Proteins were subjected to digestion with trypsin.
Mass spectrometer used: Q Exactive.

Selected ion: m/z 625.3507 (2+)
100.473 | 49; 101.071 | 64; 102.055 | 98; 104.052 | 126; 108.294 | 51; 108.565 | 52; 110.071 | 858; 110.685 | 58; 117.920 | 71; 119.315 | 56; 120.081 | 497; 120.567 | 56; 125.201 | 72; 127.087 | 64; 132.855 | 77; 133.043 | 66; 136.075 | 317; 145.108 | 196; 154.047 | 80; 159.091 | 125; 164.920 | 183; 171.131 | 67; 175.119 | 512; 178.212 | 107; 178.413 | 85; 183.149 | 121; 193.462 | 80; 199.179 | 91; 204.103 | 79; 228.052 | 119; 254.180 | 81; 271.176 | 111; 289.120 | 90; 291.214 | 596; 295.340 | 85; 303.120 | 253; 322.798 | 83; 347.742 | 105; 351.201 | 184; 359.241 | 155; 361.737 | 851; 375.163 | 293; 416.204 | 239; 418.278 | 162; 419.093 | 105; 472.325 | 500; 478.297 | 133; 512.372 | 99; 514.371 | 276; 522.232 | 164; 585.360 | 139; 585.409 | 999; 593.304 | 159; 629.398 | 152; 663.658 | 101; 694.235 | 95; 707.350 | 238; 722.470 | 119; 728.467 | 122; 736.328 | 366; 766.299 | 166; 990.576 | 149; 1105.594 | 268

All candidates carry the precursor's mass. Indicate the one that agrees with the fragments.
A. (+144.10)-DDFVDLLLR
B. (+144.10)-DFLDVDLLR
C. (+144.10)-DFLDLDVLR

Option A.

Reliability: 99%
Explained peaks: 120.081 is imm F, 145.108 is cleaved tag, 175.119 is y1+, 271.176 is y2-NH3+, 375.163 is b2+, 514.371 is y4+, 522.232 is b3+, 629.398 is y5+, 728.467 is y6+, 736.328 is b5+